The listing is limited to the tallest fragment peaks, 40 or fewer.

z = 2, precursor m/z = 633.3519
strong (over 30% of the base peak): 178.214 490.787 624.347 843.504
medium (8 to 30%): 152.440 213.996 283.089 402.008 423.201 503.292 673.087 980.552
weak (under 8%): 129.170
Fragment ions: y3 at 503.292; y7 at 843.504; y8 at 980.552; y8²⁺ at 490.787; b4 at 423.201; prec-H2O²⁺ at 624.347
Proposed sequence: EGVHGGLINK[GG]K, probability 0.85
Molecular formula: C54H92N18O17; Precursor error: +0.4 ppm; Share of listed intensity explained: 60%; Bonds covered: 3 of 10; Order taken from the database: E1-V3, G5-I8, N9-K11

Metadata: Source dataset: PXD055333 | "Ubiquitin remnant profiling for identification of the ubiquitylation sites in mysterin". Species sampled: Homo sapiens. Sample conditions: strain: HEK293T; material: cells; extract: K-ε-GG ubiquitin remnant peptide enrichment. Enzyme: trypsin. Mass spectrometer: Orbitrap Fusion Lumos. Fragmentation method: HCD.